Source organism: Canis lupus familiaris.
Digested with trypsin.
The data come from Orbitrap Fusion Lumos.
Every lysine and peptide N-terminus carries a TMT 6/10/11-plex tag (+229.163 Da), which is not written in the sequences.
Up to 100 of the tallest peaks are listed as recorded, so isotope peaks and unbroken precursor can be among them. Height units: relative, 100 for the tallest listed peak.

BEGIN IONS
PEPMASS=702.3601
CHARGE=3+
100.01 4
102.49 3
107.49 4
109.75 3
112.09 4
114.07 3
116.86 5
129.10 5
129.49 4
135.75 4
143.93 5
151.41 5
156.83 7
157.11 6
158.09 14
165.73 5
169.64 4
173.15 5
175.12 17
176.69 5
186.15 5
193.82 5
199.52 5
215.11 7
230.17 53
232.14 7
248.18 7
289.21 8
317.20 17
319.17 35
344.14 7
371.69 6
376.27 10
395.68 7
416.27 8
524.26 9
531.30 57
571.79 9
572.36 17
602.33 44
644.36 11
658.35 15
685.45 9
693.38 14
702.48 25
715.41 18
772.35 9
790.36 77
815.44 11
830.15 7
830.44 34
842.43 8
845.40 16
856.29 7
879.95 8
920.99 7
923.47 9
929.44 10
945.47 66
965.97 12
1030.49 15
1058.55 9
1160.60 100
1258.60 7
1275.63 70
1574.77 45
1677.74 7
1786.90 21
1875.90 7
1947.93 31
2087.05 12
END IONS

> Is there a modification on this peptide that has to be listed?
No, there is none to report.

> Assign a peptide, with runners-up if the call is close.
SVDALDDLTRPSSAESGR (99%)

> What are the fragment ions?
- 112.09: immonium R-NH3
- 157.11: y1-H2O
- 158.09: y1-NH3
- 175.12: y1
- 215.11: y2-NH3
- 230.17: tag ion
- 232.14: y2
- 289.21: a1
- 317.20: b1
- 319.17: y3
- 344.14: int(LDD)
- 395.68: y8++
- 416.27: b2
- 524.26: y10++
- 531.30: b3
- 571.79: y11-H2O++
- 602.33: b4
- 658.35: b10++
- 715.41: b5
- 790.36: y8
- 830.44: b6
- 845.40: y16++
- 929.44: y9-NH3
- 945.47: b7
- 965.97: b17++
- 1030.49: y10-NH3
- 1058.55: b8
- 1160.60: y11
- 1258.60: y12-NH3
- 1275.63: y12
- 1574.77: y15
- 1786.90: b15

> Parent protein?
Lipolysis stimulated lipoprotein receptor (LSR, A0A8C0M5W4), residues 490 to 507.